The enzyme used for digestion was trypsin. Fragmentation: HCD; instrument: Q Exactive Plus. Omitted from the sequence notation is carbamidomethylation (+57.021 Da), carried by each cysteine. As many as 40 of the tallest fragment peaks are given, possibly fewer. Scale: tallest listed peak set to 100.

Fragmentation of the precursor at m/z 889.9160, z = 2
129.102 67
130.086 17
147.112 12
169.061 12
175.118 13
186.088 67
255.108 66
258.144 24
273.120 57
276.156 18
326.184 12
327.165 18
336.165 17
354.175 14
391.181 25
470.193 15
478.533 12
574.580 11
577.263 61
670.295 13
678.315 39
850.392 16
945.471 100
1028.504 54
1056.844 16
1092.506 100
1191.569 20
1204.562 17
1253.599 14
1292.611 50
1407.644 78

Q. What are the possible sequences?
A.
* ANSVDTVM(ox)GPLTWDEK (99%)

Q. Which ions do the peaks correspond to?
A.
y1-H2O 129.102
y1-NH3 130.086
y1 147.112
b2-NH3 169.061
b2 186.088
b3-H2O 255.108
y2-H2O 258.144
b3 273.120
y2 276.156
b4-H2O 354.175
y3 391.181
b5-NH3 470.193
y4 577.263
b7-NH3 670.295
y5 678.315
y8 945.471
y9-CH4SO 1028.504
y9 1092.506
y10 1191.569
y11 1292.611
y12 1407.644

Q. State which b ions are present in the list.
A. b2 and b3.

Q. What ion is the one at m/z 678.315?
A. The identity of the m/z 678.315 peak is y5: the last 5 residues (TWDEK), charge 1+.

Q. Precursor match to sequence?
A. Against the calculated m/z of 889.9169, the error is -1.0 ppm.

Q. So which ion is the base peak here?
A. The peak at m/z 945.471 is y8: the last 8 residues (GPLTWDEK), charge 1+.